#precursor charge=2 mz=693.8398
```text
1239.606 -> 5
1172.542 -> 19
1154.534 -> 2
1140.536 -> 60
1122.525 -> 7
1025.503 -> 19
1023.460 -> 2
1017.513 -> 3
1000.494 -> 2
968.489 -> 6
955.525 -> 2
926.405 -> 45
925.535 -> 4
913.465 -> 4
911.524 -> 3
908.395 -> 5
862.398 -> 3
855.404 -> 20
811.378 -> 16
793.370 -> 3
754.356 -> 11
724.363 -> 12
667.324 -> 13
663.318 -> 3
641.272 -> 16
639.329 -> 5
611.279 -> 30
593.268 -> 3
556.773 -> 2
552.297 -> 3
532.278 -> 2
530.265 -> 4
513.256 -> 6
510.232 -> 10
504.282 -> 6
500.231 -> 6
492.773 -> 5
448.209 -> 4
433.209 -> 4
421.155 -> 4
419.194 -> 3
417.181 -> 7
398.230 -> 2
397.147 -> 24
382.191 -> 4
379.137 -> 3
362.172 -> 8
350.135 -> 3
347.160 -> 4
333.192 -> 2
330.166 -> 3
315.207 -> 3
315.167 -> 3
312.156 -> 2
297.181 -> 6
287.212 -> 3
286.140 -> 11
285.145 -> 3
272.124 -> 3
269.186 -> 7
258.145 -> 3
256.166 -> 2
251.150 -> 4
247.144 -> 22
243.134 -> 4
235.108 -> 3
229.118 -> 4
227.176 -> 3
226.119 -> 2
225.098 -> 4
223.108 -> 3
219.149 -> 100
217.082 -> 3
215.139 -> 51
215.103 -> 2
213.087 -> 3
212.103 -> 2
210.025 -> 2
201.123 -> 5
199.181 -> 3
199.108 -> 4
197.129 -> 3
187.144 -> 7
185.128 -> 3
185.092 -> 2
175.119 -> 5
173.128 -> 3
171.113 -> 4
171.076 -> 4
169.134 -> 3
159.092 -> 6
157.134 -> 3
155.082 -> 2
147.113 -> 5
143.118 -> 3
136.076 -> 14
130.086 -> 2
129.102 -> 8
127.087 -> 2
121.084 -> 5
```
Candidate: FVDGLMIHSGDPV [very high, 99%]
Modifications: none; Elemental formula: C62H95N15O19S; Precursor mass error: +0.1 ppm; Matched intensity: 59%; Cleavages seen: 11 of 12; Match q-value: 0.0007; Organism: Homo sapiens; Stretches of unproven order: P12-V13
Peak annotations:
* 219.149 = a2
* 1140.536 = y11
* 215.139 = y2
* 611.279 = y6
* 397.147 = internal HSGD
* 247.144 = b2
* 855.404 = y8
* 1025.503 = y10
* 1172.542 = b11
* 724.363 = y7
* 286.140 = internal DGL
* 362.172 = b3
* 1122.525 = y11-H2O
* 417.181 = internal DGLM
* 968.489 = y9
* 504.282 = a5
* 513.256 = y10++
* 1239.606 = y12
* 382.191 = internal MIH
* 251.150 = internal IH
* 171.113 = internal GL
* 913.465 = b8
* 225.098 = internal HS
* 419.194 = b4
* 272.124 = internal VDG
* 143.118 = internal GL-CO
* 593.268 = y6-H2O
* 663.318 = b6
* 213.087 = internal DP
* 197.129 = y2-H2O
* 330.166 = y3
* 532.278 = b5
* 215.103 = internal VD
* 312.156 = y3-H2O
* 185.092 = internal DP-CO
* 1154.534 = b11-H2O
* 1000.494 = b9

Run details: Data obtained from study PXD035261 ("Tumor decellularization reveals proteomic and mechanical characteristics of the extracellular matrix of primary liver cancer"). In terms of species, the sample is from Homo sapiens. The digest was prepared with trypsin. Precursors were fragmented using HCD; instrument: Orbitrap Fusion Lumos.